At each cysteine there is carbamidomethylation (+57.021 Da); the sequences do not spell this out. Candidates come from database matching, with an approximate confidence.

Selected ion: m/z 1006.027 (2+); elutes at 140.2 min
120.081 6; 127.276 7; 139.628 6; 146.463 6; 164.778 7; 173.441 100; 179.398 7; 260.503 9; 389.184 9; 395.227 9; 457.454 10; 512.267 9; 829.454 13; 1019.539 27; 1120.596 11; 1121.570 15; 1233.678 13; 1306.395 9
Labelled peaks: 395.227 = y3+, 1019.539 = y9+, 1120.596 = y10+, 1233.678 = y11+, 120.081 = immonium F
Candidates, best first:
  FLGPDFTLTPEVEGIFTK 60%
Measured neutral mass: 2010.039 Da

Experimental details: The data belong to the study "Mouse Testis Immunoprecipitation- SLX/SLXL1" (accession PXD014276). organism=Mus musculus. Sample details: material: testis lysate; treatment: SLX/SLXL1 antibody immunoprecipitation. The protein sample was treated with trypsin for digestion. Ion dissociation was performed by HCD.